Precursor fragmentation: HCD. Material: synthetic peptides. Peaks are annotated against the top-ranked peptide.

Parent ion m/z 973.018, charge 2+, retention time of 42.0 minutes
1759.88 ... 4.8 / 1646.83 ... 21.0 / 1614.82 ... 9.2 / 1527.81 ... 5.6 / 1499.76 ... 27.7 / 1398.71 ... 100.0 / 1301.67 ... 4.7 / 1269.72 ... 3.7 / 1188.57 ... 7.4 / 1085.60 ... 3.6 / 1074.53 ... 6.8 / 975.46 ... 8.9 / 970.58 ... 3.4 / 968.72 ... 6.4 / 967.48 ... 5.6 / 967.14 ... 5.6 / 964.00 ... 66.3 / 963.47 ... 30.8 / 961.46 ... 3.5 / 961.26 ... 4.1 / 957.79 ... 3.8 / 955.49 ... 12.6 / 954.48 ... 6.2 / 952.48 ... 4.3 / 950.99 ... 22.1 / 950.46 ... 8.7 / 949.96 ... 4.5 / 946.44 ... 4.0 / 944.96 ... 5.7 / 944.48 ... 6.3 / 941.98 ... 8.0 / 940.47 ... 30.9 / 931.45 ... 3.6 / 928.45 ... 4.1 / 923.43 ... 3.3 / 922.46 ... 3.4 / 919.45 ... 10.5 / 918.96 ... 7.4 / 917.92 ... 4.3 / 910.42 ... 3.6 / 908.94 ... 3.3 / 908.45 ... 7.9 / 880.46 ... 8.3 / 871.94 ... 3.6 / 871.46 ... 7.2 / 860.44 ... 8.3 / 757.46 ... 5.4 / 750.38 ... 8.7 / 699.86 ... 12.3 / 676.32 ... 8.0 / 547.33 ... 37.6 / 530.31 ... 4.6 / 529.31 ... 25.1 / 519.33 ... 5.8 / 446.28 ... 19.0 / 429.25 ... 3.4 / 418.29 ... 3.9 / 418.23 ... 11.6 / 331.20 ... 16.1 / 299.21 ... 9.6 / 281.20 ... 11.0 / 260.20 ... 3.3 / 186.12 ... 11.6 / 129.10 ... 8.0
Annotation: y1-18 129.10, b2 186.12, b3-18 281.20, b3 299.21, y3 331.20, y4 418.23, b4-17 429.25, b4 446.28, a5 519.33, b5-18 529.31, b5 547.33, y6 676.32, y13(2+) 699.86, y14(2+) 750.38, b7 757.46, y8 860.44, y16-18(2+) 871.46, y16-17(2+) 871.94, y16(2+) 880.46, b9 970.58, y9 975.46, y10 1074.53, b10 1085.60, y11 1188.57, b12 1269.72, y12 1301.67, y13 1398.71, y14 1499.76, b14 1527.81, b15 1614.82, y15 1646.83
Shortlist:
1) GKLFTPLNVDAIEESPSK - 99%
Theoretical neutral mass: 1944.0204 Da; Intensity explained: 58%; Bond coverage: 12 of 17; Neutral mass: 1944.021 Da